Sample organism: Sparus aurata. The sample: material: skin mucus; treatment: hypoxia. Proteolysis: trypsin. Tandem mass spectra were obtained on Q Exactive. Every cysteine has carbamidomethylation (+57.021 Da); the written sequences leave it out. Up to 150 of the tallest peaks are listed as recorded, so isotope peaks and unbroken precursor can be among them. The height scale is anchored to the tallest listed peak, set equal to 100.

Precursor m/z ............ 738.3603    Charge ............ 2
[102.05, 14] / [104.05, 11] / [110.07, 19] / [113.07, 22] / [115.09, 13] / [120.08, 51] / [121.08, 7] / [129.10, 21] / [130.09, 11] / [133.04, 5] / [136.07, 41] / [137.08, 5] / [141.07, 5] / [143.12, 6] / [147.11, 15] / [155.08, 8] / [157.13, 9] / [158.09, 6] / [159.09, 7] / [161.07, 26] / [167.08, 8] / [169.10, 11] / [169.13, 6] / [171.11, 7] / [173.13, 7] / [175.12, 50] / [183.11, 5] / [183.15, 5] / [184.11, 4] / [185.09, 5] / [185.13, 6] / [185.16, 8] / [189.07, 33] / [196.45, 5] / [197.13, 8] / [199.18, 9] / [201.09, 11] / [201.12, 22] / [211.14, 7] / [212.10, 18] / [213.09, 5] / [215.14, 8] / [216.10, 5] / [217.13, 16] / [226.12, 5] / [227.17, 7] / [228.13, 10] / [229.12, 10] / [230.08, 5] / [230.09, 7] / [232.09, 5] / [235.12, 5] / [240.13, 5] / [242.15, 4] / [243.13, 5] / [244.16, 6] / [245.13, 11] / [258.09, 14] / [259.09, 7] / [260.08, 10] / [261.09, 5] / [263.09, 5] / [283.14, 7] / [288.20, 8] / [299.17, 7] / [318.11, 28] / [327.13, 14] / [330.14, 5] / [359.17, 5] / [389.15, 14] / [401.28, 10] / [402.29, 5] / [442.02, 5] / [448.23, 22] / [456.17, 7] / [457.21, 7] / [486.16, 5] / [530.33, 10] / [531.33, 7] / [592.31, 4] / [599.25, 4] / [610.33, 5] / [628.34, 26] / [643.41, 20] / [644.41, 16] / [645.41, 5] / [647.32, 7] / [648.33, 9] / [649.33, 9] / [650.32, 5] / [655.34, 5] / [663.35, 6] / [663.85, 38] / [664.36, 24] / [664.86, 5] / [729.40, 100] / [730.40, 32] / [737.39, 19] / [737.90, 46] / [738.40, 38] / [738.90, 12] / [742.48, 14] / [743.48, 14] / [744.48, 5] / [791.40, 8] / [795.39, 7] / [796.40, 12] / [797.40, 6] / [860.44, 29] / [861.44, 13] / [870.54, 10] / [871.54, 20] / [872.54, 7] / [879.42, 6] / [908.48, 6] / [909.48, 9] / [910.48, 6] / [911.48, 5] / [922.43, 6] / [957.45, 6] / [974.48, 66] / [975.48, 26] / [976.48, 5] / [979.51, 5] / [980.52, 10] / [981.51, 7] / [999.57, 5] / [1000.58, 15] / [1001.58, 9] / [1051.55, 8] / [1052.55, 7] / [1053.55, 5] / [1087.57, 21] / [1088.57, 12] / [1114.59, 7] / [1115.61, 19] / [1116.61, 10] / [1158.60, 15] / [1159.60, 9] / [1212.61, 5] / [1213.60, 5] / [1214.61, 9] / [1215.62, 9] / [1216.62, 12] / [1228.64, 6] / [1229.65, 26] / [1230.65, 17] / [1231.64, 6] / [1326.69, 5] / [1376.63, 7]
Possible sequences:
  GMEALNMPAISWR (very strong, 99%)
PTMs: none
Elemental formula: C64H102N18O18S2
Theoretical neutral mass: 1474.7061 Da
Precursor error: -0.0 ppm
Matched intensity: 30%
Bonds covered: 8 of 12
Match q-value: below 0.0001
Precursor neutral mass: 1474.706 Da
Residues whose order the peaks leave open: G1-M2, P8-I10, S11-W12
Ions assigned: 175.12 = y(1); 448.23 = y(3); 729.40 = y(6); 860.44 = y(7); 974.48 = y(8); 1087.57 = y(9); 1158.60 = y(10); 189.07 = b(2); 318.11 = b(3); 389.15 = b(4); 158.09 = y(1)-NH3; 957.45 = y(8)-NH3; 599.25 = b(6)-NH3; 161.07 = a(2); 299.17 = internal-ALN; 359.17 = internal-LNM; 102.05 = imm. E; 104.05 = imm. M; 159.09 = imm. W; 730.40 = y(6) iso1; 861.44 = y(7) iso1; 975.48 = y(8) iso1; 1088.57 = y(9) iso1; 1159.60 = y(10) iso1